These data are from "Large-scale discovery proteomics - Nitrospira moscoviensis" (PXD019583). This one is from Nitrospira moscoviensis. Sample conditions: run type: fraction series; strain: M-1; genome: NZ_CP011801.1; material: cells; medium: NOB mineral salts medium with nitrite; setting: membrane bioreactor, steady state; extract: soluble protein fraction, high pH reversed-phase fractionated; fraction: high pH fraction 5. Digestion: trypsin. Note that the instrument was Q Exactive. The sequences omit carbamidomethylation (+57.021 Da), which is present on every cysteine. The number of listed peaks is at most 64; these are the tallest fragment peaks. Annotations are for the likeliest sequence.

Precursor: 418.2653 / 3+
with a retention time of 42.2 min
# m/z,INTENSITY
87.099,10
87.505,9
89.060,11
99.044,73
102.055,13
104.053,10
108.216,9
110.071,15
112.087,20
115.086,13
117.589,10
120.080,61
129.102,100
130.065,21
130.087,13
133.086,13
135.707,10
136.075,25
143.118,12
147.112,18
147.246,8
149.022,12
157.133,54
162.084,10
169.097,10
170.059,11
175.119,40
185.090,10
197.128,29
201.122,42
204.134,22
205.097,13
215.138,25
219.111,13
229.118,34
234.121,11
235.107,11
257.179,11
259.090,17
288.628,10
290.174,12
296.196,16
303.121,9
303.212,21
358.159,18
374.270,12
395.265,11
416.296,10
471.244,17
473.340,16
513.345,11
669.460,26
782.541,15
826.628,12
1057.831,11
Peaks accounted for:
147.11: y_1 +K
374.27: y_3 +VK
473.34: y_4 +V
669.46: y_6 +PV
782.54: y_7 +L
229.12: b_2 +VE
358.16: b_3 +E
471.24: b_4 +I
129.10: y_1-H2O
130.09: y_1-NH3
201.12: a_2
102.06: Imm-E
Call: VEEILPVVVKK
Chance of being right: 99%
Other candidates: none in contention
PTMs: none | Molecular formula: C59H105N13O16 | Monoisotopic mass: 1251.7802 Da | Precursor error: -4.9 ppm | Bonds covered: 7 of 10 | Source protein: Transcriptional repressor NrdR (nrdR, A0A0K2G6T1) | Location: 44-54 | Taxon: Nitrospira moscoviensis | Residues the ladder does not order: V1-E2, P6-V7, V9-K10